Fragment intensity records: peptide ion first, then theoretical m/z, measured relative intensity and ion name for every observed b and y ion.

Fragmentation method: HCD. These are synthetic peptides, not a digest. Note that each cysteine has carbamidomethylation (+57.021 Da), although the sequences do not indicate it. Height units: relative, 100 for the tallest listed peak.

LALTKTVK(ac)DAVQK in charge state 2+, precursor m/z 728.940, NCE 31
147.113 20 y1
185.128 44 b2
275.171 33 y2
298.213 22 b3
374.240 11 y3
399.260 20 b4
445.277 34 y4
506.806 11 b9(2+)
527.355 4 b5
529.814 22 y9(2+)
542.324 3 b10(2+)
560.304 21 y5
580.338 35 y10(2+)
628.403 13 b6
636.880 49 y11(2+)
672.398 27 y12(2+)
727.471 10 b7
730.409 32 y6
829.478 29 y7
897.577 12 b8
930.525 100 y8
1012.604 16 b9
1058.620 45 y9
1083.641 22 b10
1159.668 49 y10
1182.709 22 b11
1272.752 12 y11
1310.768 8 b12

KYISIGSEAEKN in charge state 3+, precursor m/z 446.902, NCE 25
133.061 21 y1
231.121 11 y4(2+)
261.156 37 y2
292.166 4 b2
295.643 4 y5(2+)
303.186 2 b5(2+)
331.697 7 b6(2+)
339.159 19 y6(2+)
367.669 9 y7(2+)
375.213 4 b7(2+)
390.198 33 y3
405.250 19 b3
424.211 2 y8(2+)
439.735 2 b8(2+)
461.235 100 y4
492.282 62 b4
590.278 29 y5
605.366 28 b5
662.387 26 b6
677.310 13 y6
734.332 25 y7
749.419 11 b7
878.462 7 b8
1078.542 2 b10

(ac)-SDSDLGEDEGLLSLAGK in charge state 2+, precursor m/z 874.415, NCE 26
147.113 5 y1
204.134 37 y2
245.077 4 b2
275.171 42 y3
332.109 8 b3
388.255 21 y4
447.136 63 b4
475.287 50 y5
560.220 37 b5
588.372 26 y6
617.241 25 b6
651.351 9 y13(2+)
701.456 5 y7
746.284 18 b7
752.380 3 y15(2+)
758.477 26 y8
861.311 4 b8
887.520 13 y9
990.353 8 b9
1002.547 42 y10
1047.375 15 b10
1131.589 23 y11
1160.459 20 b11
1188.611 100 y12
1273.543 9 b12
1301.695 16 y13
1360.575 2 b13
1416.722 5 y14

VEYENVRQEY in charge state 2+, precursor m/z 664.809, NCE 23
182.081 11 y1
229.118 69 b2
392.182 11 b3
439.182 3 y3
509.751 5 b8(2+)
521.224 8 b4
550.754 39 y8(2+)
574.273 32 b9(2+)
595.283 35 y4
615.275 6 y9(2+)
635.267 7 b5
694.352 10 y5
734.336 10 b6
808.395 32 y6
890.437 9 b7
937.437 33 y7
1018.495 8 b8
1100.501 100 y8
1147.538 9 b9
1229.543 12 y9

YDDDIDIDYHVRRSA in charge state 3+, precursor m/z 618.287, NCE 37
279.098 16 b2
333.188 6 y3
363.212 3 y6(2+)
394.124 6 b3
444.744 100 y7(2+)
489.289 2 y4
502.257 8 y8(2+)
509.151 5 b4
558.799 56 y9(2+)
588.358 1 y5
616.313 30 y10(2+)
672.855 37 y11(2+)
725.417 2 y6
730.368 24 y12(2+)
787.882 31 y13(2+)
845.395 28 y14(2+)
888.480 2 y7

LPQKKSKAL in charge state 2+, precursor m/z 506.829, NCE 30
132.102 3 y1
203.139 5 y2
211.144 5 b2
339.203 1 b3
401.761 4 y7(2+)
405.763 8 b7(2+)
418.266 3 y4
441.282 20 b8(2+)
450.287 100 y8(2+)
467.298 2 b4
546.361 4 y5
595.393 2 b5
674.456 8 y6
802.515 8 y7
810.520 3 b7
899.567 7 y8

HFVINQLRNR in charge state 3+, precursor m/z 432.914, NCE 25
175.119 3 y1
285.135 18 b2
289.162 1 y2
384.203 3 b3
400.728 2 y6(2+)
457.270 10 y7(2+)
497.287 2 b4
506.804 67 y8(2+)
580.338 100 y9(2+)

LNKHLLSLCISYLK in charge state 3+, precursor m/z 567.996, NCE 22
147.113 30 y1
228.134 17 b2
260.197 10 y2
303.690 13 b5(2+)
312.192 3 y5(2+)
356.229 3 b3
360.232 97 b6(2+)
392.207 30 y6(2+)
403.748 47 b7(2+)
423.260 7 y3
448.749 23 y7(2+)
460.290 87 b8(2+)
492.265 13 y8(2+)
493.288 10 b4
510.292 47 y4
540.305 60 b9(2+)
548.807 23 y9(2+)
596.847 23 b10(2+)
605.349 7 y10(2+)
606.372 37 b5
623.376 63 y5
640.363 13 b11(2+)
673.879 20 y11(2+)
721.895 23 b12(2+)
737.926 40 y12(2+)
778.437 30 b13(2+)
783.407 100 y6
794.948 47 y13(2+)
806.488 17 b7
896.491 23 y7
919.572 10 b8
983.523 77 y8
1096.607 10 y9

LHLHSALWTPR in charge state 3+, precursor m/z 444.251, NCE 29
175.119 16 y1
187.113 1 y3(2+)
251.150 52 b2
272.172 28 y2
280.153 4 y4(2+)
294.666 22 b5(2+)
330.185 21 b6(2+)
364.234 12 b3
373.219 49 y3
386.727 5 b7(2+)
484.259 7 y8(2+)
501.293 13 b4
540.801 1 y9(2+)
559.299 100 y4
588.325 5 b5
609.331 6 y10(2+)
659.362 23 b6
672.383 37 y5
743.420 12 y6
772.446 11 b7
830.452 16 y7
967.511 7 y8
1080.595 1 y9

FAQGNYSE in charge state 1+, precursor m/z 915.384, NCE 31
148.060 13 y1
219.113 75 b2
235.092 39 y2
347.171 84 b3
398.156 44 y3
404.193 34 b4
518.236 49 b5
569.220 18 y5
681.299 100 b6
697.279 34 y6

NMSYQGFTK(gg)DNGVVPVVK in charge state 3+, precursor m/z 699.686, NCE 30
147.113 20 y1
173.128 4 y3(2+)
246.091 39 b2
246.181 18 y2
333.123 9 b3
442.302 100 y4
541.371 24 y5
584.838 12 y10(2+)
635.362 9 y11(2+)
640.439 6 y6
697.461 13 y7
708.896 8 y12(2+)
737.407 16 y13(2+)
801.436 9 y14(2+)
811.504 12 y8
882.968 8 y15(2+)
926.531 28 y9
1168.668 9 y10
1269.716 6 y11

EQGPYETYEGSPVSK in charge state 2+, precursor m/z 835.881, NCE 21
147.113 5 y1
234.145 32 y2
258.108 26 b2
315.130 11 b3
430.266 74 y4
517.298 16 y5
574.320 53 y6
678.820 32 y12(2+)
703.362 37 y7
704.289 11 b6
707.330 100 y13(2+)
771.360 5 y14(2+)
805.336 5 b7
866.425 47 y8
967.473 84 y9
1096.516 37 y10
1241.496 11 b11
1356.632 16 y12
1413.653 42 y13

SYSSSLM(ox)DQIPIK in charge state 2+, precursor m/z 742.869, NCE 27
147.113 13 y1
251.103 35 b2
260.197 3 y2
338.135 14 b3
357.250 100 y3
430.731 1 y7(2+)
470.334 9 y4
487.273 4 y8(2+)
512.199 1 b5
530.789 4 y9(2+)
574.305 3 y10(2+)
598.392 6 y5
617.821 11 y11(2+)
625.283 1 b6
699.353 2 y12(2+)
713.419 15 y6
772.318 1 b7
860.455 25 y7
887.345 1 b8
973.539 15 y8
1015.404 4 b9
1060.571 17 y9
1128.488 8 b10
1147.603 16 y10
1234.635 27 y11